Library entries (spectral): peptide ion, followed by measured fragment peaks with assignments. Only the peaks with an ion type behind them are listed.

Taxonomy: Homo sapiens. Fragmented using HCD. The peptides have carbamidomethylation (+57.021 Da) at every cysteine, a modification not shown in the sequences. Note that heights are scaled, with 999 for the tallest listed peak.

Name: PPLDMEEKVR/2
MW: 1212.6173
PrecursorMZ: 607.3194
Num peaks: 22
175.119 320 y1
183.150 203 int. PL-CO
195.114 40 b2
201.125 27 int. LD-CO
211.145 105 int. PL
229.120 47 int. LD
326.173 126 int. PLD
402.289 46 y3
423.226 100 b4
510.269 43 y8++
531.331 106 y4
549.788 37 y9-H2O++
558.792 999 y9++
598.319 90 parent-H2O++
598.807 49 parent-NH3++
660.372 112 y5
791.410 302 y6
906.439 471 y7
940.451 45 b8
1019.517 340 y8
1099.555 31 y9-NH3
1116.576 488 y9
Probability correct: 99%